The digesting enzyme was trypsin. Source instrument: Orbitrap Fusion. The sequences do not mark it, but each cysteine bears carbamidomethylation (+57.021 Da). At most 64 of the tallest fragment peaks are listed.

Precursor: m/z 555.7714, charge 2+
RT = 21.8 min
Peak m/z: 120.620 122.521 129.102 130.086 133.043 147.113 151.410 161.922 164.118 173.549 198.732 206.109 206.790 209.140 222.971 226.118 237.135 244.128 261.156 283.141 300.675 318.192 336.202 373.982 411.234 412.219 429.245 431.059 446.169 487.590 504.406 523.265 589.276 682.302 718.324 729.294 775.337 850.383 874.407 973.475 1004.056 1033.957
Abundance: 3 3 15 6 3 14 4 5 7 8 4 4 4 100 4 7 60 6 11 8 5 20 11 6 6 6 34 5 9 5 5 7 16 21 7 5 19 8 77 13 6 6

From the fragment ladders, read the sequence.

The neutral mass calculated from the precursor m/z 555.7714 and charge 2+ is 1109.528 Da.

Reading from the C-terminal end, the y series starts at water plus a proton (19.018):
y1 147.113: +128.095 = K
y2 261.156: +114.043 = N
y4 429.245: +168.089 = perhaps A + P (order unknown)
y5 589.276: +160.031 = C(+57.02)
y6 718.324: +129.048 = E
y7 775.337: +57.013 = G
y8 874.407: +99.070 = V
y9 973.475: +99.068 = V
From the end of the y ladder to the whole peptide (MH+): 137.06 = H

We read the b series from the N-terminus, starting from a proton (1.007):
b2 237.135: +236.128 = perhaps H + V (order unknown)
b3 336.202: +99.067 = V
b? 682.302: +346.100 = perhaps C(+57.02) + W (order unknown)
b? 850.383: +168.081 = perhaps A + P (order unknown)
Last b ion to MH+ minus water: 242.14 = perhaps E + L/I, or K + N (order unknown)

The steps fix HVVGEC{168.081}NK, where a mass stands for residues that they leave open.

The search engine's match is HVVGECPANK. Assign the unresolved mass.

168.081 = PA (calculated 168.090)
The peptide's calculated mass is 1109.529 Da.

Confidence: 0.99
Ions assigned: y(1) (147.113), y(2) (261.156), y(4) (429.245), y(5) (589.276), y(6) (718.324), y(7) (775.337), y(8) (874.407), y(9) (973.475), b(2) (237.135), b(3) (336.202), b(6) (682.302), b(8) (850.383), y(1)-H2O (129.102), y(1)-NH3 (130.086), y(2)-NH3 (244.128), y(4)-H2O (411.234), y(4)-NH3 (412.219), b(3)-H2O (318.192), a(2) (209.140), int. PAN (283.141), int. VGEC (446.169), imm C(cam) (133.043)